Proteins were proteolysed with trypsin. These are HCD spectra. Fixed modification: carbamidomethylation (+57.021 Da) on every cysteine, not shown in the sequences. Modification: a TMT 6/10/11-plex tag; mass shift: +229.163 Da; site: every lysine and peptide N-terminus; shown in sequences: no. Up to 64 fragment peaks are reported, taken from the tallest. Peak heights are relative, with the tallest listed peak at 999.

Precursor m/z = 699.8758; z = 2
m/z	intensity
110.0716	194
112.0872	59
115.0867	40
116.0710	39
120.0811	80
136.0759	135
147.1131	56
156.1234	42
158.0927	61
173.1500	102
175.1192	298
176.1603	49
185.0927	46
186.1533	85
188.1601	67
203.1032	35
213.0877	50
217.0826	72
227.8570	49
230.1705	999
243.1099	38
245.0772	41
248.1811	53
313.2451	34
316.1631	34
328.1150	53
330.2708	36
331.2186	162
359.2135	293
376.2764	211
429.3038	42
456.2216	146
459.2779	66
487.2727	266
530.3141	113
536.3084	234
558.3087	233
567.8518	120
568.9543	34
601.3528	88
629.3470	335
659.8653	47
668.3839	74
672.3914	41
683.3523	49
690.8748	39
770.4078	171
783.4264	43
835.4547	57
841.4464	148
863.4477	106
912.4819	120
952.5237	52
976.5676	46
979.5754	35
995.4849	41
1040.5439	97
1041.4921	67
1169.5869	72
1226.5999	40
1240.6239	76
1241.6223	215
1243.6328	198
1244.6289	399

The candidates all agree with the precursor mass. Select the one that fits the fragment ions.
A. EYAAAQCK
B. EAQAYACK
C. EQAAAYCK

Candidate C.

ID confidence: near certain
Peak labels:
y1 376.2764
y2 536.3084
y4 770.4078
y5 841.4464
y6 912.4819
y7 1040.5439
b1 359.2135
b2 487.2727
b3 558.3087
b4 629.3470
b6 863.4477
b5-NH3 683.3523
a1 331.2186
a2 459.2779
a3 530.3141
a4 601.3528
a6 835.4547
parent-H2O^2 690.8748
imm. Y 136.0759
intact tag 230.1705